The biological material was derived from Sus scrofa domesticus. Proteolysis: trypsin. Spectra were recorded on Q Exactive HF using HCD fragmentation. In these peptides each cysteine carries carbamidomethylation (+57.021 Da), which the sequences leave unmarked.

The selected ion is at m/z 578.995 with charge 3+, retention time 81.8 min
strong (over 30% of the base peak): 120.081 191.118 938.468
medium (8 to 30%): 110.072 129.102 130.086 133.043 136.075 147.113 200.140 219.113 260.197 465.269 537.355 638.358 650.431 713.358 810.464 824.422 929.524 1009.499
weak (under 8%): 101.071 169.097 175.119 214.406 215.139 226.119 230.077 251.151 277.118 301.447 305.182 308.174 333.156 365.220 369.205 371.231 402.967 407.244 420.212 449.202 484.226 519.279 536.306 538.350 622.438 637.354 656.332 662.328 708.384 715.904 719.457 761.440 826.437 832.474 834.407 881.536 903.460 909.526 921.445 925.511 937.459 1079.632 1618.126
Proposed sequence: LRAPVICVLGHVDTGK
P(correct): 99%
Chemical formula: C76H131N23O21S
Monoisotopic mass: 1733.9611 Da
Backbone bonds with an ion: 10 of 15
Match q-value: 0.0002
Neutral mass: 1733.963 Da
Order taken from the database: L1-V5, T14-G15
Assigned peaks:
- 110.072: H immonium
- 129.102: y1-H2O
- 537.355: b5
- 147.113: y1
- 713.358: y7
- 650.431: b6
- 130.086: y1-NH3
- 133.043: C(cam) immonium
- 810.464: b7
- 715.904: b13(2+)
- 305.182: y3
- 420.212: y4
- 881.536: a8
- 826.437: y8
- 519.279: y5
- 656.332: y6
- 909.526: b8
- 308.174: int. LGH
- 1079.632: b10
- 925.511: y9
- 622.438: a6